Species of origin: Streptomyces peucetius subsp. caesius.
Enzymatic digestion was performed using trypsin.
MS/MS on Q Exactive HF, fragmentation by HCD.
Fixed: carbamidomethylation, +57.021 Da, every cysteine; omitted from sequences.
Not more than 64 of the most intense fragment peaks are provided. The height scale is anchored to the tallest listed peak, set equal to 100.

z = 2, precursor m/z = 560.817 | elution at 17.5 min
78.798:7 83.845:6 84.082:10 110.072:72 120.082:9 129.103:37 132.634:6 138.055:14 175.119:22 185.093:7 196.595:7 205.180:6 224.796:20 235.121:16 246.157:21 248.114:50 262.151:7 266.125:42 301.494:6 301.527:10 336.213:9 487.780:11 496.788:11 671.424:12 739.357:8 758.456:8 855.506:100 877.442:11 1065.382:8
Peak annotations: 84.082 immonium K-NH3, 110.072 immonium H, 175.119 y1, 185.093 internal PS, 235.121 internal HP, 248.114 b3-H2O, 266.125 b3, 336.213 y6²⁺, 487.780 y9-H2O²⁺, 496.788 y9²⁺, 671.424 y6, 758.456 y7, 855.506 y8
Likeliest peptide: GAHPSPLSAKR
Estimated confidence: near certain, 99%
Lower-ranked matches: none close
Mods: none; Calculated mass: 1119.6149 Da; Intensity explained: 67%; Bonds covered: 5 of 10; Neutral mass: 1119.619 Da